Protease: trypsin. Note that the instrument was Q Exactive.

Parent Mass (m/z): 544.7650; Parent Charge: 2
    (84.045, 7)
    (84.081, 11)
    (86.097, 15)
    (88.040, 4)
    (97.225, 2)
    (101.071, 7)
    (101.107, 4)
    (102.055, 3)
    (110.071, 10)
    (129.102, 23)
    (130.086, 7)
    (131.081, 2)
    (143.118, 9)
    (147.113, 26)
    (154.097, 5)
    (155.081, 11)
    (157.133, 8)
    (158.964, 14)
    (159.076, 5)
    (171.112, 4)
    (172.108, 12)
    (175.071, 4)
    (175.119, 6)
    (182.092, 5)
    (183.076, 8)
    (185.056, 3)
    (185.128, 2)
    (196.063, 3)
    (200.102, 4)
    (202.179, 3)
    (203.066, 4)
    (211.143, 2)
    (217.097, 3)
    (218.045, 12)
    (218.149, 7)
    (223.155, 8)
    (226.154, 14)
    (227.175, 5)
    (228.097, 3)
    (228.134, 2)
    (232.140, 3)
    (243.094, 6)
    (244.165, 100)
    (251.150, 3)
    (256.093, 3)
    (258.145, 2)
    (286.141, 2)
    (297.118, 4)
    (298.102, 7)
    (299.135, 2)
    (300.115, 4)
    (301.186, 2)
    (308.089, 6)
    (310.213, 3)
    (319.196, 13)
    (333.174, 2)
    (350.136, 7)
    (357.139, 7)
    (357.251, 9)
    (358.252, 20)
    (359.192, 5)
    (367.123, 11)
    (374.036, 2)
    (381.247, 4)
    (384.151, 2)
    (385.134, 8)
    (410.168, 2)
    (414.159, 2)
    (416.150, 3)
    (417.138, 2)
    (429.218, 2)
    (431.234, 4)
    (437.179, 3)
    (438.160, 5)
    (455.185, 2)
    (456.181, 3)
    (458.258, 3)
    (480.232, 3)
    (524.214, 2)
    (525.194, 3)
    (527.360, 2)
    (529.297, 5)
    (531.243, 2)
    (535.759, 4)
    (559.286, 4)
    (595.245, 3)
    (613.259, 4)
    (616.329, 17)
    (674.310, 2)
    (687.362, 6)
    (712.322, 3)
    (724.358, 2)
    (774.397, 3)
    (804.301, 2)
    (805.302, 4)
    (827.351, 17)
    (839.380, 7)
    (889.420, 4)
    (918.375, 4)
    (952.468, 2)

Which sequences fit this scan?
{"QADSASAVDPK": "near certain"}

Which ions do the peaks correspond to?
y1 +K 147.113
y2 +P 244.165
y3 +D 359.192
y4 +V 458.258
y5 +A 529.297
y6 +S 616.329
y7 +A 687.362
y8 +S 774.397
y9 +D 889.420
b2 +QA 200.102
y1-H2O 129.102
y1-NH3 130.086
y2-H2O 226.154
b2-H2O 182.092
b2-NH3 183.076
b3-H2O 297.118
b3-NH3 298.102
b4-H2O 384.151
b4-NH3 385.134
b5-H2O 455.185
b7-H2O 613.259
b8-H2O 712.322
b9-H2O 827.351
a1 101.071
a2 172.108
prec-H2O 2+ 535.759
int. SA-CO 131.081
int. AV-CO 143.118
int. SA 159.076
int. AV 171.112
int. DS-CO 175.071
int. DS-H2O 185.056
int. DS 203.066
int. SAV 258.145
int. AVD 286.141
Imm-Q-NH3 84.045
Imm-K-NH3 84.081
Imm-D 88.040
Imm-K 101.107

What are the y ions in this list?
y1, y2, y3, y4, y5, y6, y7, y8 and y9.

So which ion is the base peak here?
m/z 244.165 represents y2, namely the last 2 residues (PK), charge 1+.

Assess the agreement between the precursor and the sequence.
Calculated m/z 544.7646 implies an error of +0.8 ppm.